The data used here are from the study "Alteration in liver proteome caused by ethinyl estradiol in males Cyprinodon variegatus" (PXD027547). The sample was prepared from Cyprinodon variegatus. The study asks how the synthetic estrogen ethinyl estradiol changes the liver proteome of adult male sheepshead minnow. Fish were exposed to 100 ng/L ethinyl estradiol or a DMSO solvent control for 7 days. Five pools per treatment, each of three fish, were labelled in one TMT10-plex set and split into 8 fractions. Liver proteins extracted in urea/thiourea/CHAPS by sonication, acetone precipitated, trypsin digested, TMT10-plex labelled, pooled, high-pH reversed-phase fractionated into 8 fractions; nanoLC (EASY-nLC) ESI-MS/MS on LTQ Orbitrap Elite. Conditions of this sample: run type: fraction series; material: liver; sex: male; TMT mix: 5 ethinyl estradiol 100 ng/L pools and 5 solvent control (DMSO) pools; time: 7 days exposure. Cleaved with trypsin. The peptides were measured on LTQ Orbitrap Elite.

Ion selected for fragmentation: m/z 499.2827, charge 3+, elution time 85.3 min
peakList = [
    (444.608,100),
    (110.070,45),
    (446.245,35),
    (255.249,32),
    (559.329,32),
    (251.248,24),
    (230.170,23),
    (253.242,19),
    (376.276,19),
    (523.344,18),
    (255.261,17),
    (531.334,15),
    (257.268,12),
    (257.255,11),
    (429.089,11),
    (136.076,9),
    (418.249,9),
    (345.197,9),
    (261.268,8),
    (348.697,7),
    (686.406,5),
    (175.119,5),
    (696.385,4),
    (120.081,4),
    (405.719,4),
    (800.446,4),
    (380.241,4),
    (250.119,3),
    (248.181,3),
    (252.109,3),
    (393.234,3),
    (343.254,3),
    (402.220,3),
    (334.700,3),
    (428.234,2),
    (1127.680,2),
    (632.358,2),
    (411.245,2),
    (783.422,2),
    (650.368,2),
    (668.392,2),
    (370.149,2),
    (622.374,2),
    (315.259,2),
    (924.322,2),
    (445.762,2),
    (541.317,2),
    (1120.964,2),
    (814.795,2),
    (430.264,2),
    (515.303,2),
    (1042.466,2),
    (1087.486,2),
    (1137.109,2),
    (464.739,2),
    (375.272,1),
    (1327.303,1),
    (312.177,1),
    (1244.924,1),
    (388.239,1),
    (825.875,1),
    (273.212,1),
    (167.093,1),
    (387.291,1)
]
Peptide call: [TMT6plex]-DTIHNYFK[TMT6plex]
P(correct): 0.99
Elemental formula: C64[13C]8H108N14[15N]2O18 | Calculated monoisotopic mass: 1494.8237 Da | Bond coverage: 7 of 7 | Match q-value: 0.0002 | Observed mass: 1494.826 Da
Matched peaks: 110.070 -> immonium H | 120.081 -> immonium F | 136.076 -> immonium Y | 230.170 -> tag ion | 252.109 -> int(HN) | 345.197 -> b1 | 348.697 -> b4^2 | 376.276 -> y1 | 405.719 -> b5^2 | 418.249 -> a2 | 428.234 -> b2-H2O | 446.245 -> b2 | 523.344 -> y2 | 531.334 -> a3 | 541.317 -> b3-H2O | 559.329 -> b3 | 668.392 -> y3-H2O | 686.406 -> y3 | 696.385 -> b4 | 783.422 -> y4-NH3 | 800.446 -> y4